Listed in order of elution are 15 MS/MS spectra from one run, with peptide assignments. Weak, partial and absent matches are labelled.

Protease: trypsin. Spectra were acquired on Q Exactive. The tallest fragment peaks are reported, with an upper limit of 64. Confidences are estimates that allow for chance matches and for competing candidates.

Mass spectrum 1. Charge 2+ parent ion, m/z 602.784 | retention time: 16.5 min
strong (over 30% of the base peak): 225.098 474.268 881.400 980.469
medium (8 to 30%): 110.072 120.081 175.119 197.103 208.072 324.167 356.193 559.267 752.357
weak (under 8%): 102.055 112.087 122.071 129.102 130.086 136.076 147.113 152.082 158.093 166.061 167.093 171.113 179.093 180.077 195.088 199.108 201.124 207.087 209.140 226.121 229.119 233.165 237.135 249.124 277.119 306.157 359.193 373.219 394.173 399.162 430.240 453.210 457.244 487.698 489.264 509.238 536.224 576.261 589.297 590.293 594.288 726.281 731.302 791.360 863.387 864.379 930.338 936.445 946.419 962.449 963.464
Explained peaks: none made
Candidate: no reliable match

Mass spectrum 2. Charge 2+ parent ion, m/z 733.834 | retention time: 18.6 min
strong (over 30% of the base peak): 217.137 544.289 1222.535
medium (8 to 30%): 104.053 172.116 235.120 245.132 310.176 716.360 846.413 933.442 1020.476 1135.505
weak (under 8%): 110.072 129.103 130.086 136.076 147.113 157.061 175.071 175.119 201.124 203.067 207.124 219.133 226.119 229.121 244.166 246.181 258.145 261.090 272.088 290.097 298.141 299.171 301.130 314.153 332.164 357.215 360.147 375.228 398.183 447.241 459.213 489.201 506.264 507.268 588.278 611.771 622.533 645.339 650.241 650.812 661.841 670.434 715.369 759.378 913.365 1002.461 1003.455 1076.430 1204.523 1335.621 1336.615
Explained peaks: none made
Candidate: no reliable match

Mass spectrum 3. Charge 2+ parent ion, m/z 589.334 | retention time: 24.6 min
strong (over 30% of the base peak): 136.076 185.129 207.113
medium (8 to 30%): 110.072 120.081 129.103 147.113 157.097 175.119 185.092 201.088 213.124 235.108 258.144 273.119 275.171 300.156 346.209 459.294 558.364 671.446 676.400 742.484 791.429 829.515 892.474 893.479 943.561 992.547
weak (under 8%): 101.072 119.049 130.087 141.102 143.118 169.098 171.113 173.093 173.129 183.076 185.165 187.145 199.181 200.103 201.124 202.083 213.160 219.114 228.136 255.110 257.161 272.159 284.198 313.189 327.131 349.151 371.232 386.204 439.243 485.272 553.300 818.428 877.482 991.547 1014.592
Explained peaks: none made
Candidate: no reliable match

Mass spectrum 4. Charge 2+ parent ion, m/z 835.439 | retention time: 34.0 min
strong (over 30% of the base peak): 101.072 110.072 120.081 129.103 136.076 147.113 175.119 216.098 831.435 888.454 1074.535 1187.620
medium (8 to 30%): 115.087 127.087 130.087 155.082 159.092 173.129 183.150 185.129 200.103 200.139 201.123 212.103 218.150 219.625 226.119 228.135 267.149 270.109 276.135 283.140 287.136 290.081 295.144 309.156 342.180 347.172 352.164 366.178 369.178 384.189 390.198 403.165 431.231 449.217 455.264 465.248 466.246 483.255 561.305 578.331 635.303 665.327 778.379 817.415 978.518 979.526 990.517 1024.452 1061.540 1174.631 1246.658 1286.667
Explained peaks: Imm-Q (101.072), a2 (127.087), b2 (155.082), Imm-W (159.092), y1 (175.119), internal-GPG (212.103), internal-SAG (216.098), b3 (283.140), b4-H2O (366.178), b4 (384.189), a5 (455.264), b5-H2O (465.248), b5 (483.255), b6-H2O (578.331), y9 (831.435), y10 (888.454), y11 (1074.535), y12 (1187.620)
Candidate: GPQTVLWGPGSSAGTVR (very high)
Intensity explained: 40%
Backbone bonds with an ion: 8 of 16
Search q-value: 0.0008

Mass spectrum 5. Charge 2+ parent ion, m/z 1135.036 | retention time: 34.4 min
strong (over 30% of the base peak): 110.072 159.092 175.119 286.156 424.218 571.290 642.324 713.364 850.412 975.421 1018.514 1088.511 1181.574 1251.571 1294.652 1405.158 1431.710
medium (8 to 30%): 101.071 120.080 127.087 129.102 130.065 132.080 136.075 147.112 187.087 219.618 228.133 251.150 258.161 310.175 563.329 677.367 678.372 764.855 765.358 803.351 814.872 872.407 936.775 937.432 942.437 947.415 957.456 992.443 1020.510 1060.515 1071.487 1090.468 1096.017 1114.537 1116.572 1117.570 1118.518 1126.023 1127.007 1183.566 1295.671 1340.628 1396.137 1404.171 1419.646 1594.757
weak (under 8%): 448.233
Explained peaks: Imm-H (110.072), Imm-F (120.080), y1-H2O (129.102), Imm-Y (136.075), y1 (147.112), Imm-W (159.092), internal-HL (251.150), a2 (258.161), b2 (286.156), y2 (310.175), y4 (424.218), internal-PAHAA (448.233), y5 (571.290), y6 (642.324), y7 (713.364), y8 (850.412), a7 (947.415), b7 (975.421), y17(2+) (992.443), y10 (1018.514), b8-NH3 (1071.487), b8 (1088.511), precursor-H2O(2+) (1126.023), y11 (1181.574), b9 (1251.571), y12 (1294.652), b11 (1419.646), y13 (1431.710), y14 (1594.757)
Candidate: VWTNC(pam)YHLYPAHAAFGGYK (very high)
Intensity explained: 60%
Backbone bonds with an ion: 13 of 18
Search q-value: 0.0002

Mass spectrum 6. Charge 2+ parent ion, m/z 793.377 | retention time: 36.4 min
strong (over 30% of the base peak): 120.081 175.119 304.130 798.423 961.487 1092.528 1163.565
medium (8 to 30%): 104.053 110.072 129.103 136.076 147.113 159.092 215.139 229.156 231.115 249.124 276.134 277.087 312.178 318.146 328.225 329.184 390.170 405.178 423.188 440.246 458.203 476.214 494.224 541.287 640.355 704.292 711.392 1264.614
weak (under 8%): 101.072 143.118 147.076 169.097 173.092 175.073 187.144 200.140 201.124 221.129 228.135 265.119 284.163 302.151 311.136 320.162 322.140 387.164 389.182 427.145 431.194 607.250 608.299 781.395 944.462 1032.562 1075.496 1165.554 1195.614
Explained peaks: Imm-Q (101.072), Imm-M (104.053), Imm-H (110.072), Imm-F (120.081), Imm-Y (136.076), a2 (147.076), internal-TA (173.092), b2 (175.073), y1 (175.119), internal-VT (201.124), internal-FT-CO (221.129), internal-FT-H2O (231.115), internal-FT (249.124), internal-FTA-H2O (302.151), b3-H2O (304.130), y2 (312.178), internal-FTA (320.162), b3 (322.140), internal-VTQ (329.184), b4-H2O (405.178), b4 (423.188), b5-H2O (476.214), b5 (494.224), y4 (541.287), b6-H2O (607.250), y5 (640.355), y6 (711.392), y7-NH3 (781.395), y7 (798.423), y8-NH3 (944.462), y8 (961.487), y9-NH3 (1075.496), y9 (1092.528), y10 (1163.565), y11 (1264.614)
Candidate: SSFTAMYSAVTQHR (very high)
Intensity explained: 76%
Backbone bonds with an ion: 11 of 13
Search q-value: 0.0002

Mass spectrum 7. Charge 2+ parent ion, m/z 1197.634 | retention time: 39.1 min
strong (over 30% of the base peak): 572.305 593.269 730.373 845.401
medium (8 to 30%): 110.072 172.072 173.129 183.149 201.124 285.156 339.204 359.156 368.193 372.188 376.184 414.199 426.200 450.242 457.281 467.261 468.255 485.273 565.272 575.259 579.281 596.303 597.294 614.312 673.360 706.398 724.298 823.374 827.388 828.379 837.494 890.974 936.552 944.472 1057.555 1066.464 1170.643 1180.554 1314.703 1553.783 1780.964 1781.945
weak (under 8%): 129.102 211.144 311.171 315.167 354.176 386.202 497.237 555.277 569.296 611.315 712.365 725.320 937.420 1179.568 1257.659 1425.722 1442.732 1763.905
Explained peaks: none made
Candidate: unassigned
Part of the spectrum fits: TVNGLEPIQQGSILVNGTPVNDK [z=2] - b2 (201.124), b3 (315.167), b4 (372.188), y3 (376.184), b5 (485.273), y5 (572.305), b6 (614.312), y7 (730.373)

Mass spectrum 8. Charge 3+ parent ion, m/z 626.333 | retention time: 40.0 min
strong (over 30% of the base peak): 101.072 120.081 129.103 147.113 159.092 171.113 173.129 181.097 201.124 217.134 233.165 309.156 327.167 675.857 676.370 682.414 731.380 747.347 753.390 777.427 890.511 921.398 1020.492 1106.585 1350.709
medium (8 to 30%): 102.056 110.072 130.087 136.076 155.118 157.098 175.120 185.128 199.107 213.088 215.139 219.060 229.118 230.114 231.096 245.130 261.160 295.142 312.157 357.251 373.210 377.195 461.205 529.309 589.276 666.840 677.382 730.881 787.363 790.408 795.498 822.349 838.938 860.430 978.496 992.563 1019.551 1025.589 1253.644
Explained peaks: Imm-Q (101.072), Imm-E (102.056), Imm-F (120.081), y1-H2O (129.103), y1-NH3 (130.087), y1 (147.113), internal-PT-CO (171.113), a2 (173.129), internal-PT-H2O (181.097), internal-PT (199.107), b2 (201.124), internal-LT (215.139), internal-PF-CO (217.134), internal-TQ (230.114), internal-PF (245.130), internal-PTQ-H2O (309.156), internal-PTQ (327.167), y3 (373.210), internal-PFSE (461.205), y4 (529.309), y11(2+) (675.857), y12-H2O(2+) (730.881), y12-NH3(2+) (731.380), b7-H2O (753.390), y6 (777.427), y13(2+) (790.408), y14(2+) (838.938), y7 (890.511), y8 (1019.551), y9 (1106.585), y10 (1253.644), y11 (1350.709)
Candidate: LSPTQPFSELTFRPEK (very high)
Intensity explained: 61%
Backbone bonds with an ion: 11 of 15
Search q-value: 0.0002
Another precursor seems to contribute: KGEMNFDVVIASPDAMR [z=3] - y1 (175.120), y3 (377.195), y5 (589.276), y7 (747.347), b7 (822.349), y8 (860.430)

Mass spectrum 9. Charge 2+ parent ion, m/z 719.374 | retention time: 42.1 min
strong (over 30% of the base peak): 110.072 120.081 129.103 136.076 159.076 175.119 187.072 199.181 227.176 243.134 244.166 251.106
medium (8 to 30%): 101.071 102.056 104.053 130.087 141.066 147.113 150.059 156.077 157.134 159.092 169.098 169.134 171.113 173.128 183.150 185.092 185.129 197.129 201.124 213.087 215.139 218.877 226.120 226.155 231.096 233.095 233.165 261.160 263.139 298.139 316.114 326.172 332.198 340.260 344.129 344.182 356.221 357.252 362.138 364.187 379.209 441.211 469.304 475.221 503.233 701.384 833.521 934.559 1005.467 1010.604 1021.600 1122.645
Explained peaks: Imm-E (102.056), y1-H2O (129.103), y1-NH3 (130.087), Imm-Y (136.076), y1 (147.113), a2 (159.076), b2 (187.072), y2-H2O (226.155), y2 (244.166), b3 (316.114), y3 (357.252), internal-LSY (364.187), y7 (833.521), y8 (934.559), y9 (1021.600), y10 (1122.645)
Candidate: GEETSTLSYLLPK (high)
Intensity explained: 30%
Backbone bonds with an ion: 8 of 12
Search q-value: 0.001

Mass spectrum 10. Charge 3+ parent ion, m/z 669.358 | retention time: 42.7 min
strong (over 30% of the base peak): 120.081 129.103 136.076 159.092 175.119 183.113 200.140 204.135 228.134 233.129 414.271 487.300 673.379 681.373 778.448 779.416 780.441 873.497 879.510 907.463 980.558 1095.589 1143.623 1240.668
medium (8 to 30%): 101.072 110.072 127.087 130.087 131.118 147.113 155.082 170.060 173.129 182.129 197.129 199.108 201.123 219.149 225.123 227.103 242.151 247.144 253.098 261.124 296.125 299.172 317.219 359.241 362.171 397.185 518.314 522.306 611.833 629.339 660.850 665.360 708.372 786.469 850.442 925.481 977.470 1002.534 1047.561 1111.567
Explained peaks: Imm-Q (101.072), Imm-H (110.072), Imm-W (159.092), y1 (175.119), b2-H2O (197.129), y3 (359.241), y4 (487.300), b5 (522.306), y5 (673.379), b7 (708.372), y6 (786.469), b9 (850.442), y7 (873.497), b10 (907.463), y8 (1002.534)
Candidate: ITVHAGEAAGPESIWQAIR (very high)
Intensity explained: 28%
Backbone bonds with an ion: 11 of 18
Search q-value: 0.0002

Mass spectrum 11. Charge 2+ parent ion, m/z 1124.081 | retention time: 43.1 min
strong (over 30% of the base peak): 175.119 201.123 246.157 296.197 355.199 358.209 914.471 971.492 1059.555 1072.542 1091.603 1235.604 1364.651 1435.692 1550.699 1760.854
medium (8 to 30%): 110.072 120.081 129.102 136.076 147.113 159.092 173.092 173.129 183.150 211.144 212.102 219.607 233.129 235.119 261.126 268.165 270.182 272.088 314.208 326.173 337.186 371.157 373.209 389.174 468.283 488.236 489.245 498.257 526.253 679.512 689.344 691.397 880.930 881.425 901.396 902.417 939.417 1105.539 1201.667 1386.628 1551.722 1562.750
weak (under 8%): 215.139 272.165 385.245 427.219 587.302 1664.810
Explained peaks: none made
Candidate: unidentified

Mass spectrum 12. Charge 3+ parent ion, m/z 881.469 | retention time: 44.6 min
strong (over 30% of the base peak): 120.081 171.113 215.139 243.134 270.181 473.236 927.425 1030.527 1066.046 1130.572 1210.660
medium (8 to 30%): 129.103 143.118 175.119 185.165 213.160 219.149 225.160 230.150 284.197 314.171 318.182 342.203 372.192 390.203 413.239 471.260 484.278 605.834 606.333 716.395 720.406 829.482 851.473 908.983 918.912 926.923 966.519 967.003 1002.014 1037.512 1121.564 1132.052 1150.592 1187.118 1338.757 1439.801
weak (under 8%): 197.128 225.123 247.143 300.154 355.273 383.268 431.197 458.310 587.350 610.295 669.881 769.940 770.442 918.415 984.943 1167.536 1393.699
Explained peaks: Imm-F (120.081), a2 (143.118), b2 (171.113), y1 (175.119), internal-VL-CO (185.165), internal-VL (213.160), internal-LE-CO (215.139), internal-LE-H2O (225.123), internal-TK (230.150), internal-LE (243.134), b3 (270.181), internal-AVL (284.197), internal-LEA (314.171), internal-VLE (342.203), a4 (355.273), b4 (383.268), internal-AVLE (413.239), y4 (458.310), y5 (587.350), y10(2+) (605.834), y10(2+) iso1 (606.333), y11(2+) (669.881), y6 (716.395), y12(2+) (720.406), y13(2+) (769.940), y13(2+) iso1 (770.442), y7 (829.482), y14(2+) (851.473), y15(2+) (908.983), y17(2+) (1002.014), y18(2+) (1030.527), y19(2+) (1066.046), y20-H2O(2+) (1121.564), y20(2+) (1130.572), y21(2+) (1187.118), y10 (1210.660), y11 (1338.757), y12 (1439.801)
Candidate: VAVLEAGADDYVTKPFHLEEVIAR (very high)
Intensity explained: 74%
Backbone bonds with an ion: 17 of 23
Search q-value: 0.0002

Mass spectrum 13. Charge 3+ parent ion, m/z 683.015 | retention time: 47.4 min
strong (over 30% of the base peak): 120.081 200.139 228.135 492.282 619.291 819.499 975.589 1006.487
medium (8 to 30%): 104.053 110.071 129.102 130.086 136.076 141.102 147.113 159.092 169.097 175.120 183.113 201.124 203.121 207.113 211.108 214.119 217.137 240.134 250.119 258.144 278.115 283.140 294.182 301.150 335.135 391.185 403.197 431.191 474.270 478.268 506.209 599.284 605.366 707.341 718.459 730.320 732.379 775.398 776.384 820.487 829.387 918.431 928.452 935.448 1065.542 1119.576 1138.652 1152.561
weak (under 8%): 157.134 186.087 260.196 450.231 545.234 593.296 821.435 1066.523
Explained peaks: Imm-M (104.053), y1-H2O (129.102), y1-NH3 (130.086), y1 (147.113), a2 (203.121), y2 (260.196), y4 (478.268), b5 (545.234), y5 (593.296), y6 (707.341), b7 (730.320), b8 (829.387), y8-NH3 (918.431), b9 (928.452), y8 (935.448), y9 (1006.487), y10 (1119.576)
Candidate: MVGEQGQVVLADINDSMLK (very high)
Intensity explained: 25%
Backbone bonds with an ion: 11 of 18
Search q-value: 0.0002
Another precursor seems to contribute: INYGVTLLPTFK [z=2] - b2 (228.135), y2 (294.182), y4 (492.282), y5 (605.366), y7 (819.499), y9 (975.589), y10 (1138.652)

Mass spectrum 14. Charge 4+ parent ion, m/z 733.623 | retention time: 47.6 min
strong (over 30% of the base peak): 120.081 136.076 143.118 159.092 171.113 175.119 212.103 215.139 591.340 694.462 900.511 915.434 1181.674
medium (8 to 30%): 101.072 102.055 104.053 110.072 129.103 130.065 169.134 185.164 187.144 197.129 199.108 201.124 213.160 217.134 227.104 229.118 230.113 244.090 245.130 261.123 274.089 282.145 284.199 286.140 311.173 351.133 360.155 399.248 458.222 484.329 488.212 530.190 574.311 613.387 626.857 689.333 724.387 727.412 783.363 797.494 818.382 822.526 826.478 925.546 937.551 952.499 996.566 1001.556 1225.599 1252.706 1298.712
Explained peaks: Imm-Q (101.072), Imm-E (102.055), Imm-H (110.072), Imm-Y (136.076), a2 (143.118), b2 (171.113), y1 (175.119), b3 (286.140), internal-PNV (311.173), y7(2+) (458.222), y4 (574.311), y5 (689.333), y6 (818.382), y7 (915.434), y10 (1225.599)
Candidate: GLDIDQLPHVVNYELPNVPEDYVHR (high)
Intensity explained: 35%
Backbone bonds with an ion: 8 of 24
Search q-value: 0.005

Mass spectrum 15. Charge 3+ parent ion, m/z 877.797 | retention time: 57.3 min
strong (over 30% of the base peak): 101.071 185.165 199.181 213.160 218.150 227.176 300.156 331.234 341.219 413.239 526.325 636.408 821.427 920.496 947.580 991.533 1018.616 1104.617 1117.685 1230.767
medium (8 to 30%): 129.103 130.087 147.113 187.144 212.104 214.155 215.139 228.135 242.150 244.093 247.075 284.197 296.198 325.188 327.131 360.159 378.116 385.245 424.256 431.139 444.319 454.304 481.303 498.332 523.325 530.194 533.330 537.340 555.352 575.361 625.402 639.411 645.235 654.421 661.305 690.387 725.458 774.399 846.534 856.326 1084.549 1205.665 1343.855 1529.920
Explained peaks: Imm-Q (101.071), y1-H2O (129.103), y1-NH3 (130.087), y1 (147.113), a2 (185.165), internal-LT-CO (187.144), internal-LL-CO (199.181), b2 (213.160), internal-QL-CO (214.155), internal-LT (215.139), y2 (218.150), internal-LL (227.176), internal-VQ (228.135), internal-QL (242.150), internal-DQ (244.093), internal-MD (247.075), internal-LAV (284.197), internal-VAE (300.156), y3 (331.234), b3 (341.219), internal-DML (360.159), internal-MDM (378.116), internal-LTVA (385.245), internal-AEDD (431.139), y4 (444.319), b4 (454.304), b5-H2O (537.340), b5 (555.352), y5 (575.361), b6-H2O (636.408), b6 (654.421), y6 (690.387), b7 (725.458), y7 (821.427), y8 (920.496), y9 (991.533), b10 (1084.549), y10 (1104.617), y11 (1205.665)
Candidate: LVQLTVAEDDVDQTLAVMDMLLAK (very high)
Intensity explained: 66%
Backbone bonds with an ion: 18 of 23
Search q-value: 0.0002